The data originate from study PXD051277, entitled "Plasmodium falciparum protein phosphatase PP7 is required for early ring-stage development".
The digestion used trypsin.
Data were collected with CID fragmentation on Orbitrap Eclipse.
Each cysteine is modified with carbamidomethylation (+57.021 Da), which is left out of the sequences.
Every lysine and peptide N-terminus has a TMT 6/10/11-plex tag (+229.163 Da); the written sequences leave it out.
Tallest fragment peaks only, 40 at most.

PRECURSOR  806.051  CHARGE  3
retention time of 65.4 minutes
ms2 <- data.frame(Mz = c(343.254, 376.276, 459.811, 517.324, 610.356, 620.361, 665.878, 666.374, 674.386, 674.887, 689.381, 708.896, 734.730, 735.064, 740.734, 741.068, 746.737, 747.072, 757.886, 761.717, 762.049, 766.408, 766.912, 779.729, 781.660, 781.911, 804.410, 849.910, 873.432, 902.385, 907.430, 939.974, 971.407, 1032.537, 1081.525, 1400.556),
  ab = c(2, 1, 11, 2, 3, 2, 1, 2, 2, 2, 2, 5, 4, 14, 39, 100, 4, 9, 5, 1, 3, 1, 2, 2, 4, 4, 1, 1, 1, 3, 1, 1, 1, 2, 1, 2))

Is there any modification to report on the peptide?
Yes, this peptide has phosphorylation on S4 and phosphorylation on S6.

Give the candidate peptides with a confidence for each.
{"LYNS[Phospho]DS[Phospho]QGEDANKK": "near certain, 99%"}

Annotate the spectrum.
| m/z | ion |
|---|---|
| 459.811 | y4(2+) |
| 757.886 | y9(2+) |
| 708.896 | y9-98(2+) |
| 902.385 | b5 |
| 610.356 | y7(2+) |
| 766.912 | y10-98(2+) M+1 |
| 517.324 | y5(2+) |
| 689.381 | b4-98 |
| 674.887 | y8(2+) M+1 |
| 674.386 | y8(2+) |
| 1400.556 | b10-98 |
| 666.374 | y8-17(2+) M+1 |
| 620.361 | b3 |
| 343.254 | b1 |
| 766.408 | y10-98(2+) |
| 804.410 | b5-98 |
| 665.878 | y8-17(2+) |
| 376.276 | y1 |
| 971.407 | b6-98 |
| 849.910 | y11-98(2+) |

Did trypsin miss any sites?
It contains 1, located after K13.